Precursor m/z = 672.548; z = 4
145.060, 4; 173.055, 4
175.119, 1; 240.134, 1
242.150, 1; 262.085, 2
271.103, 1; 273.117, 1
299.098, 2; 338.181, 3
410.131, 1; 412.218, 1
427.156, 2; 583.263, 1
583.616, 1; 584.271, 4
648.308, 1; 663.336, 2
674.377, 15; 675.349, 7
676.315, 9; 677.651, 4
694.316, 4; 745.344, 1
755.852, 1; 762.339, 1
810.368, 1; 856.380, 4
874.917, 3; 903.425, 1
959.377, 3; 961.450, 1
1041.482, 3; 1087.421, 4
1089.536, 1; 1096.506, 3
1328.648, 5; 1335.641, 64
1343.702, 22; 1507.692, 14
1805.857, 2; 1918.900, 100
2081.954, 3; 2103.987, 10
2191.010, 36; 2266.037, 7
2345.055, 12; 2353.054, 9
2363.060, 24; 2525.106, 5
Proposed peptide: C[+57.0215]SVGPDGRFLC[+57.0215]SC[+57.0215]PPGYQGR[+14.0157]SC[+57.0215]R, very weak
Measured neutral mass: 2686.163 Da
Annotation: 175.119 y1, 676.315 y11^2, 856.380 y14^2, 1089.536 b10, 2266.037 b20, 2353.054 b21

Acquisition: The sample originates from Homo sapiens. Conditions of this sample: material: kidney glomeruli (laser-microdissected, FFPE biopsy); clinical group: primary focal segmental glomerulosclerosis. Protein cleavage by trypsin. Data acquired on Q Exactive.